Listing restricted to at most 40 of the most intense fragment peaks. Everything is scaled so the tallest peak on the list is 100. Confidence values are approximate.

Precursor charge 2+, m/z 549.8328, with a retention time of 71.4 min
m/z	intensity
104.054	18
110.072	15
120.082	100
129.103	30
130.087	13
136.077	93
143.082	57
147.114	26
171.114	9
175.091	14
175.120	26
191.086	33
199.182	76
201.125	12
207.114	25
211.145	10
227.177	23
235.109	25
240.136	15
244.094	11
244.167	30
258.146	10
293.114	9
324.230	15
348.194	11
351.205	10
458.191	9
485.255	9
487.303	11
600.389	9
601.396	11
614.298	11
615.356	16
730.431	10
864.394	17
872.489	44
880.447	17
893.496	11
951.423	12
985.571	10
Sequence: ILGSISGNLPK
Conf.: confident, 99%
Modified residues: none; Formula: C49H87N13O15; Mass error: +6.0 ppm; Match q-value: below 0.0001; From protein: Nmd5p (NMD5, Q59SI4); Measured neutral mass: 1097.651 Da
Ion assignments:
  129.103 y1-H2O
  130.087 y1-NH3
  147.114 y1
  199.182 a2
  227.177 b2
  240.136 int(LGS-H2O)
  244.167 y2
  258.146 int(LGS)
  615.356 y6
  872.489 y9
  985.571 y10
Further peaks fit a co-eluting peptide: FSSYEFYR/2 at m/z 549.75, with y1 175.120, b2 235.109, y3 485.255, y4 614.298, y6 864.394, y7 951.423

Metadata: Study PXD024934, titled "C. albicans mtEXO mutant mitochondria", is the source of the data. The biological material was derived from Candida albicans. The sample: material: isolated mitochondria; extract: FASP trypsin digest. The digest was prepared with trypsin. How were the spectra acquired? On LTQ Orbitrap Elite, using HCD.